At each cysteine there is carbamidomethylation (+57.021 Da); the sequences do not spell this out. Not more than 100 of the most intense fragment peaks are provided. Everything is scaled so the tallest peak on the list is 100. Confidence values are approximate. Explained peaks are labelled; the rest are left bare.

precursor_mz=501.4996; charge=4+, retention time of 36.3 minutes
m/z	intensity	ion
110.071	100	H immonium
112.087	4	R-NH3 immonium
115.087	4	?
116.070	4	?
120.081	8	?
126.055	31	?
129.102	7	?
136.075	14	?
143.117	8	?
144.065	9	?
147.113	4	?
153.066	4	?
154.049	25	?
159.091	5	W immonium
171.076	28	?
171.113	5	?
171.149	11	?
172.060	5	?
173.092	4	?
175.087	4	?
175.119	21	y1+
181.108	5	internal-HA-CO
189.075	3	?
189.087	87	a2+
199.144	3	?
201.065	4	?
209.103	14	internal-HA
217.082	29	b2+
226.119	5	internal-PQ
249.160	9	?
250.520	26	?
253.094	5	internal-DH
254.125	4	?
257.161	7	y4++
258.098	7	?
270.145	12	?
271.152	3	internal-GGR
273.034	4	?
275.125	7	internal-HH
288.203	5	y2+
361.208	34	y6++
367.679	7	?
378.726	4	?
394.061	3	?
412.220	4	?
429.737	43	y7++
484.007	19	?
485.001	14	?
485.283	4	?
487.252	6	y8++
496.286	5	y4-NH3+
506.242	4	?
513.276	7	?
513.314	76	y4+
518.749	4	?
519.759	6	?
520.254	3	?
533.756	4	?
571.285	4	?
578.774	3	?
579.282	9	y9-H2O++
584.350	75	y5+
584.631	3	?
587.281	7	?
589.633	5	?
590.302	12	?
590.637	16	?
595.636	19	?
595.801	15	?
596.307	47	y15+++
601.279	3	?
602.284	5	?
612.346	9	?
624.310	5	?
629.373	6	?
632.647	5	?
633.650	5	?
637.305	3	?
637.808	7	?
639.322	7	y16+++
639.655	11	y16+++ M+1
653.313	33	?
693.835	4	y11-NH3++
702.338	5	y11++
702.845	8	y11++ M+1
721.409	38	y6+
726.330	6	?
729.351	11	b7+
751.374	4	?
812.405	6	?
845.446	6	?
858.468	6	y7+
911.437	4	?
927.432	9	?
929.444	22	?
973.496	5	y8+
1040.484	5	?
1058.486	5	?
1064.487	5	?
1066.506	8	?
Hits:
#1 SEGGRIEVW(ox)DHHAPQLR, probability 0.75
Precursor neutral mass: 2001.969 Da

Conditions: Experimental condition: organism: Brassica napus; material: rapeseed protein isolate; extract: alkaline extraction, acid precipitation, soluble at pH 7.2, ultrafiltration 3 kDa. Proteins were subjected to digestion with trypsin. Instrument: Orbitrap Exploris 480; fragmentation: HCD.